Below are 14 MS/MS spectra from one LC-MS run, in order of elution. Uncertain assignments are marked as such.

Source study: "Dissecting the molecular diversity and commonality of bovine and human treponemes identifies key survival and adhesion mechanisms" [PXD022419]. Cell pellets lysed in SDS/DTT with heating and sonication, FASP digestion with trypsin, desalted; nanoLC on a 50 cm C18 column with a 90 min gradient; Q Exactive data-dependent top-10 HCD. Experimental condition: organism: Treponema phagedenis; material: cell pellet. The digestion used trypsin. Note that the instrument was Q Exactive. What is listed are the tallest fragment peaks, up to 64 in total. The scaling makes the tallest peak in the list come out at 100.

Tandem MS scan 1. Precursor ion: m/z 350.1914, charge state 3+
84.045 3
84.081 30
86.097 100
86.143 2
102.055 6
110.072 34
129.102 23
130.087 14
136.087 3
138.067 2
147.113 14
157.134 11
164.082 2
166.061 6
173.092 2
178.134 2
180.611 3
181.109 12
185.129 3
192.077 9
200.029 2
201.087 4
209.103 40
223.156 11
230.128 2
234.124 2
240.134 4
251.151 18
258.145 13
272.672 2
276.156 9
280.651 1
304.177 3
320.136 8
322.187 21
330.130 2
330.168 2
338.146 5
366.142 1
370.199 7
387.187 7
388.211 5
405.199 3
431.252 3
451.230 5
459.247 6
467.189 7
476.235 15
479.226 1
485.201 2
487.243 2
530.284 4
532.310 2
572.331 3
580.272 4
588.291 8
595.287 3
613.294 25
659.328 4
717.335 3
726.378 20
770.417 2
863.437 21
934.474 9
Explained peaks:
mz,ion
147.113,y1 +K
276.156,y2 +E
405.199,y3 +E
476.235,y4 +A
613.294,y5 +H
726.378,y6 +L
863.437,y7 +H
934.474,y8 +A
185.129,b2 +LA
322.187,b3 +H
572.331,b5 +LH
451.230,b8^2 +AEE
129.102,y1-H2O
130.087,y1-NH3
258.145,y2-H2O
387.187,y3-H2O
595.287,y5-H2O
304.177,b3-H2O
157.134,a2
173.092,internal AE-CO
181.109,internal AH-CO
201.087,internal AE
209.103,internal AH
223.156,internal HL-CO
251.151,internal HL
320.136,internal HAE-H2O
330.130,internal AEE
338.146,internal HAE
388.211,internal HLH
459.247,internal AHLH
467.189,internal HAEE
84.045,imm E-H2O
84.081,imm K-NH3
86.097,imm L/I
102.055,imm E
110.072,imm H
Candidates, best first:
#1 LAHLHAEEK with an M+1 precursor (0.99)

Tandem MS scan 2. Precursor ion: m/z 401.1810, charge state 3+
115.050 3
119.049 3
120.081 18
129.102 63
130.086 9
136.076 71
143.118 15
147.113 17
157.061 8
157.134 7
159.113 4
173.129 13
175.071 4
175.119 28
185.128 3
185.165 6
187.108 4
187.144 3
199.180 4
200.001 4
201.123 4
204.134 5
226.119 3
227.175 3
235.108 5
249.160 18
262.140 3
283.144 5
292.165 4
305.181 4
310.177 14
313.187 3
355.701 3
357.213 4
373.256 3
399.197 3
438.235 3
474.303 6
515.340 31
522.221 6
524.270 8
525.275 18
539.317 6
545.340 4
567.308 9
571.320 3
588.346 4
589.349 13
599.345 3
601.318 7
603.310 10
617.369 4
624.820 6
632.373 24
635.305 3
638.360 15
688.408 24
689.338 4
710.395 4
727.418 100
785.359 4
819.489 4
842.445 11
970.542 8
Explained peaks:
mz,ion
147.113,y1 +K
204.134,y2 +G
438.235,y4 +SF
689.338,y6 +NH
129.102,y1-H2O
130.086,y1-NH3
187.108,y2-NH3
175.071,a2
120.081,imm F
136.076,imm Y
Candidates, best first:
#1 SDFYNHSFGK (0.65)
#2 another sequence or form (0.35)

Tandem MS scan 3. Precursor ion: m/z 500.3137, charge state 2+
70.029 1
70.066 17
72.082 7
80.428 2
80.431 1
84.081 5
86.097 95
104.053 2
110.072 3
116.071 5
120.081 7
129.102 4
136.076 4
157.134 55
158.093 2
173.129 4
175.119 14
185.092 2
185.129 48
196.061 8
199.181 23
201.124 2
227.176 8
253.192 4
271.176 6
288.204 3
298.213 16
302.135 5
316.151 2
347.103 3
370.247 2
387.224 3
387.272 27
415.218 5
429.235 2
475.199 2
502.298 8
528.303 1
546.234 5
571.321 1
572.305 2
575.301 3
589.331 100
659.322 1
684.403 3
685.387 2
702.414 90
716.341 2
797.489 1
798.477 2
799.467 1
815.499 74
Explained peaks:
mz,ion
175.119,y1 +R
288.204,y2 +I
387.272,y3 +V
502.298,y4 +D
589.331,y5 +S
702.414,y6 +I
815.499,y7 +L
185.129,b2 +AL
298.213,b3 +L
158.093,y1-NH3
271.176,y2-NH3
370.247,y3-NH3
571.321,y5-H2O
572.305,y5-NH3
684.403,y6-H2O
685.387,y6-NH3
797.489,y7-H2O
798.477,y7-NH3
157.134,a2
173.129,internal IS-CO
199.181,internal LL-CO
201.124,internal IS
227.176,internal LL
302.135,internal SDV
316.151,internal ISD
415.218,internal ISDV
429.235,internal LISD
72.082,imm V
86.097,imm L/I
Candidates, best first:
#1 ALLISDVIR (0.99)

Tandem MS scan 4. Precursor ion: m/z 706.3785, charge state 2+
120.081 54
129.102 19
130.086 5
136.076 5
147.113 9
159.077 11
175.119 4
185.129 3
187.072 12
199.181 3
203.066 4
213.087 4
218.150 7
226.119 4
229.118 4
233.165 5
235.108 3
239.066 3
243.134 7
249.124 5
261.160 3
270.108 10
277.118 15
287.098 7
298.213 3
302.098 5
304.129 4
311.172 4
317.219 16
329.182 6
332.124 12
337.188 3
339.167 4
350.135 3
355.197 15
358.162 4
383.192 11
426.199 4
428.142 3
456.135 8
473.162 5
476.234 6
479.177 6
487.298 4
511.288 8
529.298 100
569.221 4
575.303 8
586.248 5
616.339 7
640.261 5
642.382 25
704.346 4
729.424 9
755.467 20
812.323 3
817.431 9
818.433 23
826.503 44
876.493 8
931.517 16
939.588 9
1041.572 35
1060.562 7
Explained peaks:
mz,ion
147.113,y1 +K
317.219,y3 +GI
529.298,y5 +PD
642.382,y6 +I
755.467,y7 +L
826.503,y8 +A
939.588,y9 +L
187.072,b2 +DA
302.098,b3 +D
473.162,b5 +GN
586.248,b6 +L
129.102,y1-H2O
130.086,y1-NH3
511.288,y5-H2O
456.135,b5-NH3
569.221,b6-NH3
640.261,b7-NH3
159.077,a2
185.129,internal LA
213.087,internal PD
270.108,internal PDG
287.098,internal DGN
298.213,internal LAL
383.192,internal IPDG
Candidates, best first:
#1 DADGNLALIPDGIK (0.99)

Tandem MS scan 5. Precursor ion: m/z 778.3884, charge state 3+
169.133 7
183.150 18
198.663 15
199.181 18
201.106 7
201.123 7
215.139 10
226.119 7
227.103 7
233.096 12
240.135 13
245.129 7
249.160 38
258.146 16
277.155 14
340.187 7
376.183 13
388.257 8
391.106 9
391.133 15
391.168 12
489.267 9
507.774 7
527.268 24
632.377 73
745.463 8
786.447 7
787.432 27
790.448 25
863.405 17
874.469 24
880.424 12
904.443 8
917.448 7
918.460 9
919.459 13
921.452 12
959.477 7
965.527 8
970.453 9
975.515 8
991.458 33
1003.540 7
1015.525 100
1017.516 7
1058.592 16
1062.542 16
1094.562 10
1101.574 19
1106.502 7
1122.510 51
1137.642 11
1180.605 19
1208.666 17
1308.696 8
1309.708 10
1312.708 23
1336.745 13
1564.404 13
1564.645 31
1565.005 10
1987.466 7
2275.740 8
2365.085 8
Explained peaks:
mz,ion
376.183,y4
489.267,y5 +I
787.432,y8 +ANI
1015.525,y10 +PM
277.155,b2 +YL
863.405,b8
991.458,b9 +Q
1122.510,b10 +M
249.160,a2
527.268,internal PMANI
Candidates, best first:
#1 YLGGAH[Oxidation]TFQMPVPMANIIN[Deamidated]GGK (0.60)
#2 YLGGAHTFQM[Oxidation]PVPMANIIN[Deamidated]GGK (0.20)
#3 another sequence or form (0.20)
The site of the modification is ambiguous.

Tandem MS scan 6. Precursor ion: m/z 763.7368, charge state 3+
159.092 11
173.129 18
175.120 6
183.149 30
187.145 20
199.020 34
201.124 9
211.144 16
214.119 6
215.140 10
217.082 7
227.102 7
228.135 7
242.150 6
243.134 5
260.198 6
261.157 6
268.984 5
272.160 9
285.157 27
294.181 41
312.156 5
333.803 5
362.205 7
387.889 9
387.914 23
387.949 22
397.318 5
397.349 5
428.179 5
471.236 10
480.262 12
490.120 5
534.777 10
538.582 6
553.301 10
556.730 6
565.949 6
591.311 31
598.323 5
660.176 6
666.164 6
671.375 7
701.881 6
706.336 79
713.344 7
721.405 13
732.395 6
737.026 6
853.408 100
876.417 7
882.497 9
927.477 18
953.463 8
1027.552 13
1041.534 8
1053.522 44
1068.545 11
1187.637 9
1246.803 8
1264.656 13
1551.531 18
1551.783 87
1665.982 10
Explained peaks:
mz,ion
362.205,y3 +SQK
591.311,y6 +GTA
706.336,y7 +N[Deamidated]
853.408,y8 +F
1053.522,y10 +TV
215.140,b2 +TI
272.160,b3 +G
927.477,b9
553.301,b6-H2O
187.145,a2
228.135,internal GIG
312.156,internal DVP
Candidates, best first:
#1 TIGIGEQIDVPITVFN[Deamidated]GTASQK (0.45)
#2 TLGIGEQIDVPITVFN[Deamidated]GTASQK (0.45)
Mass alone cannot separate the I and L versions.

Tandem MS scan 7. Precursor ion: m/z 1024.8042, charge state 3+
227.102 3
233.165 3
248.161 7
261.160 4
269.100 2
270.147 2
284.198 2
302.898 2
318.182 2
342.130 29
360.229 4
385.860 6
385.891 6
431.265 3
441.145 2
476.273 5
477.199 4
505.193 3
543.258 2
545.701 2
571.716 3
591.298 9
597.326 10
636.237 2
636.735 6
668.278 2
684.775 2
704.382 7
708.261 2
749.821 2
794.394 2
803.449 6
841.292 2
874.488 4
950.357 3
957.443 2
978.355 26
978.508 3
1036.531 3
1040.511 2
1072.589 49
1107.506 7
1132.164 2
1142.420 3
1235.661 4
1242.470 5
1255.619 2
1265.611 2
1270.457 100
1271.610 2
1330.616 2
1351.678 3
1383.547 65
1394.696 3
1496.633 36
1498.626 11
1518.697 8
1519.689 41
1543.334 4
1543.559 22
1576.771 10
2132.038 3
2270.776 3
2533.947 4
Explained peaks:
mz,ion
248.161,y2 +TK
476.273,y4 +ID
591.298,y5 +D
704.382,y6 +L
803.449,y7 +V
874.488,y8 +A
1072.589,y10 +PT
1235.661,y11 +Y
1576.771,y14 +PED
841.292,b7
978.355,b8 +H
1270.457,b10 +YE
1383.547,b11 +L
1496.633,b12 +L
950.357,a8
1242.470,a10
227.102,internal PE
270.147,internal PTA
284.198,internal AVL
342.130,internal PED
477.199,internal DYPT
505.193,internal PEDY
543.258,internal HYEL
597.326,internal PTAVLD
Candidates, best first:
#1 C[Pyro-carbamidomethyl]LDC[Carbamidomethyl]ATHHYELLPEDYPTAVLDIDTK (0.60)
#2 another sequence or form (0.40)

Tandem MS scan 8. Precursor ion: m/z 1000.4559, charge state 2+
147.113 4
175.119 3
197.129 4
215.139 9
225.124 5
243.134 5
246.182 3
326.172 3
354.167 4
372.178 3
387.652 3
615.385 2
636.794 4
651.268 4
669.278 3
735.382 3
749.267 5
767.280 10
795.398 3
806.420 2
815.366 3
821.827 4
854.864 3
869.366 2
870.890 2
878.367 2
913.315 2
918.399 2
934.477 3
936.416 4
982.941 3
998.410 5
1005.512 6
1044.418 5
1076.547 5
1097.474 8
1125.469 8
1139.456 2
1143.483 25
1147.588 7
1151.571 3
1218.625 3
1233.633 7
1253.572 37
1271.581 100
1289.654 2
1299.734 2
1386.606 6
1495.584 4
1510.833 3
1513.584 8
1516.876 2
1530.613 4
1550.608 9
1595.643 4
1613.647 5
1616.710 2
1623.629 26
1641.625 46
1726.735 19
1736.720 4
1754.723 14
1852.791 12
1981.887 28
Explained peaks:
mz,ion
147.113,y1 +K
246.182,y2 +V
615.385,y6
1233.633,y11
1386.606,y12 +D[Cation:Ca]
243.134,b2 +EI
372.178,b3 +E
767.280,b6 +LED[Cation:Ca]
1513.584,b13
1754.723,b15 +QL
225.124,b2-H2O
354.167,b3-H2O
749.267,b6-H2O
1495.584,b13-H2O
1623.629,b14-H2O
1736.720,b15-H2O
215.139,a2
1726.735,a15
Candidates, best first:
#1 EIELEDPFENMGAQLVK + a calcium ion in place of two protons (+37.947 Da) (site open) (0.90)

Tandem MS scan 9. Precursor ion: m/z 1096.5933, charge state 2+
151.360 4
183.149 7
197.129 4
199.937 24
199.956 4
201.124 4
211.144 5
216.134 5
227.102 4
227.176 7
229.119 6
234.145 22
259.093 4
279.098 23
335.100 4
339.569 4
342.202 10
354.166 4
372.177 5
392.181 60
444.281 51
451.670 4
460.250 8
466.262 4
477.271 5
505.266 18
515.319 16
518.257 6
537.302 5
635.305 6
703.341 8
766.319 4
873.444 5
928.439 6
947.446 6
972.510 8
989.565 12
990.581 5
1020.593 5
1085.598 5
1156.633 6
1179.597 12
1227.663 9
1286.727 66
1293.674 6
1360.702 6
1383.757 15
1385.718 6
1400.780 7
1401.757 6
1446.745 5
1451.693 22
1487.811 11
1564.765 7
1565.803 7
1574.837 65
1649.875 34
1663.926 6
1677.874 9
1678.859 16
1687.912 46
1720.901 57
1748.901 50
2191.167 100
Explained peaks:
mz,ion
234.145,y2 +SK
444.281,y4 +PI
515.319,y5 +A
989.565,y9
1286.727,y12 +PSL
1400.780,y13 +N
1487.811,y14 +S
1574.837,y15 +S
1687.912,y16 +I
279.098,b2 +YD
392.181,b3 +L
505.266,b4 +I
1451.693,b13
1677.874,b15 +II
1748.901,b16 +A
216.134,y2-H2O
1383.757,y13-NH3
477.271,a4
1649.875,a15
1720.901,a16
183.149,internal LP-CO
201.124,internal IS
211.144,internal LP
227.176,internal LI
229.119,internal DL
342.202,internal DLI
Candidates, best first:
#1 YDLIISSNPSLPEIIAPISK plus a sodium ion in place of a proton (+21.982 Da), site not determined (0.90)

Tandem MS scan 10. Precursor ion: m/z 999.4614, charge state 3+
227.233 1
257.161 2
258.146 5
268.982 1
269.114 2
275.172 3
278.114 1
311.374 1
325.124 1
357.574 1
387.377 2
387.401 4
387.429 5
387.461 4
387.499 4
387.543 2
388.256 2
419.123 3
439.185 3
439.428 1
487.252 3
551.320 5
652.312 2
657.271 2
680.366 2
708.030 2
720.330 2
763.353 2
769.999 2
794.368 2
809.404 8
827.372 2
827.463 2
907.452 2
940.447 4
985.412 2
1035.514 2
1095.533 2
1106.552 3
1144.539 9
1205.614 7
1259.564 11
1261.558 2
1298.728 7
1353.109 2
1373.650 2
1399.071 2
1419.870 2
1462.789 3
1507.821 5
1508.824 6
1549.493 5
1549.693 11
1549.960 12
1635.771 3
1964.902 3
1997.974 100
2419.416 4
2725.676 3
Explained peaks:
mz,ion
275.172,y2 +QK
388.256,y3 +L
551.320,y4 +Y
680.366,y5 +E
809.404,y6 +E
940.447,y7 +M
1144.539,y9 +GF
1259.564,y10 +D
794.368,b7
907.452,b8 +I
1035.514,b9 +Q
1106.552,b10 +A
1205.614,b11 +V
257.161,y2-H2O
258.146,y2-NH3
419.123,internal MDGD
Candidates, best first:
#1 TKYETGNIQAVMDGDIDGFMEEYLQK with an M+1 precursor (0.99)

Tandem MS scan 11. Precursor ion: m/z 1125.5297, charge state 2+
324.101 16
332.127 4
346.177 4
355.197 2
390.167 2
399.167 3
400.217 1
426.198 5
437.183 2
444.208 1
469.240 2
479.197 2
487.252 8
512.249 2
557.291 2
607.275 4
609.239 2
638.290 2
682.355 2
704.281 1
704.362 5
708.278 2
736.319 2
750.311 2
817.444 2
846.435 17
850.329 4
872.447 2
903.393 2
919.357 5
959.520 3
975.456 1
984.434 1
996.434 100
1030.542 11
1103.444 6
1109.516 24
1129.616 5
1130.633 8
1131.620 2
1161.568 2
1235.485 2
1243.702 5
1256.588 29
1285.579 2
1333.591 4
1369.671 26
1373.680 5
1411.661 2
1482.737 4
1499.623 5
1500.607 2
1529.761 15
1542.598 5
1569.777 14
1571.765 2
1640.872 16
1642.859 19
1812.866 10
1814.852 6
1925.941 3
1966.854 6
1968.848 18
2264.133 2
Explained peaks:
mz,ion
607.275,y5
736.319,y6 +E
996.434,y8 +PY
1109.516,y9 +I
1256.588,y10 +F
1369.671,y11 +L
1482.737,y12 +L
1569.777,y13 +S
1812.866,y16 +N[Deamidated]GA
1925.941,y17 +I
324.101,b2 +YC[Carbamidomethyl]
437.183,b3 +I
609.239,b5 +N[Deamidated]G
975.456,b9-H2O
332.127,internal EMA
390.167,internal PYE
Candidates, best first:
#1 YC[Carbamidomethyl]IN[Deamidated]GASLLFIPYEEMAEK with an M+1 precursor (0.90)

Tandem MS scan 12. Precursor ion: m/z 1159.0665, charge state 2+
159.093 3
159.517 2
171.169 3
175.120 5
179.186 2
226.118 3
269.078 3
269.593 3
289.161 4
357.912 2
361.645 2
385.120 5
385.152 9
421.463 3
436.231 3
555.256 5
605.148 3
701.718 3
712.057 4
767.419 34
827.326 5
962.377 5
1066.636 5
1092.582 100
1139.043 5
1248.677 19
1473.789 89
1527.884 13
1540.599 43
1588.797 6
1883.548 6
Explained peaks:
mz,ion
175.120,y1 +R
289.161,y3 +GG
436.231,y4 +F
767.419,y7 +AFL
1092.582,y10 +PID
1248.677,y12 +GV
1473.789,y14 +PQ
1588.797,y15 +D
827.326,b7-NH3
226.118,internal PQ
159.093,imm W
Candidates, best first:
#1 IADNWEDPQGVPIDAFLFGGR (0.90)

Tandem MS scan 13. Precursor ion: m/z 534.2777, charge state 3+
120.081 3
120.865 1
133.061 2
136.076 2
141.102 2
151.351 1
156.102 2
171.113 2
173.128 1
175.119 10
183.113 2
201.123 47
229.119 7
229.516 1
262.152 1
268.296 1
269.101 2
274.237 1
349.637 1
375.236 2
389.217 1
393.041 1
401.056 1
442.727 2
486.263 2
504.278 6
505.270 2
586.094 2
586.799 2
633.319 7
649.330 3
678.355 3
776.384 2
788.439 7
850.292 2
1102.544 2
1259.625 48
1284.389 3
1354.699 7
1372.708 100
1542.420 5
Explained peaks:
mz,ion
175.119,y1 +R
262.152,y2 +S
375.236,y3 +L
504.278,y4 +E
505.270,y9^2
586.799,y10^2 +Y
1259.625,y11 +S
1372.708,y12 +L
229.119,b2 +DI
486.263,y4-H2O
1354.699,y12-H2O
201.123,a2
171.113,internal AV
136.076,imm Y
Candidates, best first:
#1 DILSYAIAVEELSR + a sodium ion in place of a proton (+21.982 Da) (site open) (0.90)

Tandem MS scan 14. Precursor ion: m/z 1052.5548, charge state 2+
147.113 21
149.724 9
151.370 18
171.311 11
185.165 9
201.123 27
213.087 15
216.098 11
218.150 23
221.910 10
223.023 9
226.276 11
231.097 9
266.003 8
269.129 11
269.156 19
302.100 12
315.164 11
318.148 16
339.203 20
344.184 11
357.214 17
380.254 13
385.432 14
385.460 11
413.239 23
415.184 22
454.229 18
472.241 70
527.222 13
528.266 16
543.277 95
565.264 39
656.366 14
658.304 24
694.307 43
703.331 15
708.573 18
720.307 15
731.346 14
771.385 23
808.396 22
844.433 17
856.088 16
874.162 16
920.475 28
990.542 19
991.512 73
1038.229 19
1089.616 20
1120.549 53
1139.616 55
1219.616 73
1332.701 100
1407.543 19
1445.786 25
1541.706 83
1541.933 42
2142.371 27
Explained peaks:
mz,ion
147.113,y1 +K
218.150,y2 +A
565.264,y5 +TMD
694.307,y6 +E
920.475,y8 +IL
991.512,y9 +A
1120.549,y10 +E
1219.616,y11 +V
1332.701,y12 +I
1445.786,y13 +I
357.214,b3 +DLK
472.241,b4 +D
543.277,b5 +A
658.304,b6 +D
771.385,b7 +I
315.164,y3-H2O
339.203,b3-H2O
454.229,b4-H2O
201.123,a2
213.087,internal ET-H2O
231.097,internal ET
302.100,internal DAD
413.239,internal ADII
415.184,internal DADI
Candidates, best first:
#1 DLKDADIIVEAILETMDAK with an M+1 precursor (0.99)